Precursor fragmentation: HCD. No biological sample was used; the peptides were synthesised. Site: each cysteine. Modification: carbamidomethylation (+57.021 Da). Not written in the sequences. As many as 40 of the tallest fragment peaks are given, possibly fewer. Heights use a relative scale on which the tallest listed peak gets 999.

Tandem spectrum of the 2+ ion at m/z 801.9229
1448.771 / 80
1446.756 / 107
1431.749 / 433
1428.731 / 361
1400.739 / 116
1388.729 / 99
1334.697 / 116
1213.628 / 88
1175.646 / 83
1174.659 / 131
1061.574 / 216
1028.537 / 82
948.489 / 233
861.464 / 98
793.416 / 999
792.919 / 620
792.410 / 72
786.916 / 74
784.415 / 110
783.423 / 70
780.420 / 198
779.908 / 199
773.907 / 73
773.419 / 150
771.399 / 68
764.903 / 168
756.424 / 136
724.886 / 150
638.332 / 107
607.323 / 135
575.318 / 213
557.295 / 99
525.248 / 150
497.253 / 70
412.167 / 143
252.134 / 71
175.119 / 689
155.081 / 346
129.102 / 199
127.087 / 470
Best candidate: GPPCILSFRGTLER
How sure: firm
Lower-ranked matches: none close
PTMs: only the fixed ones; Calculated mass: 1601.8348 Da; Precursor mass error: -2.2 ppm; Matched intensity: 77%; Precursor neutral mass: 1601.831 Da; Residues whose order the peaks leave open: S7-R9, G10-E13
Peak identities: 793.42: prec-NH3++, 175.12: y1, 792.92: prec-H2O++, 127.09: a2, 1431.75: y12-NH3, 1428.73: b13, 155.08: b2, 948.49: y8-NH3, 1061.57: y9-NH3, 575.32: y5, 764.90: y13-NH3++, 773.42: y13++, 724.89: y12++, 525.25: b5, 412.17: b4, 1174.66: y10-NH3, 1334.70: y11-NH3, 1400.74: a13, 638.33: b6, 861.46: y7-NH3, 1028.54: b9, 1448.77: y12, 252.13: b3, 497.25: a5